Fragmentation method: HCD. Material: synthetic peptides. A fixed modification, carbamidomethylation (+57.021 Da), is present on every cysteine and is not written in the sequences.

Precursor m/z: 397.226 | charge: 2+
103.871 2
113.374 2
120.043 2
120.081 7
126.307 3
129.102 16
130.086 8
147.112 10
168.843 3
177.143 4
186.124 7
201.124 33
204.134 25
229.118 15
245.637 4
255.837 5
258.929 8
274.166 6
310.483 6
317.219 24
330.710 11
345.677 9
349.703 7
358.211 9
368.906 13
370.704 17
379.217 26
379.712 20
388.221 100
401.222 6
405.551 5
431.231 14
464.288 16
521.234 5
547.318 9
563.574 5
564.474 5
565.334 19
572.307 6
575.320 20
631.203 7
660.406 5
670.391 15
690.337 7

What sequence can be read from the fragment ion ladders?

With m/z 397.226 and charge 2+, the precursor has a neutral mass of 792.437 Da.

The y ions, taken from the C-terminus, build up from water plus a proton (19.018):
y1 147.112: +128.094 = K
y2 204.134: +57.022 = G
y3 317.219: +113.085 = L/I
y4 464.288: +147.069 = F
y5 565.334: +101.046 = T
MH+ minus the last y ion: 228.11 = perhaps D + L/I, or E + V, or M + P (order unknown)

Partial sequence: [gap 228.11]TFLGK. Leu and Ile weigh the same, so both are written L.

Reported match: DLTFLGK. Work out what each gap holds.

The gap of 228.11 is DL, calculated 228.111.
The peptide's calculated mass is 792.438 Da.

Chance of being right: 0.99
Marked peaks:
- imm F, 120.081
- y1-H2O, 129.102
- y1-NH3, 130.086
- y1, 147.112
- y2-H2O, 186.124
- a2, 201.124
- y2, 204.134
- b2, 229.118
- y5-H2O²⁺, 274.166
- y3, 317.219
- y6-H2O²⁺, 330.710
- p-H2O²⁺, 388.221
- y4, 464.288
- y5-H2O, 547.318
- y5, 565.334
- b5-H2O, 572.307
- y6-H2O, 660.406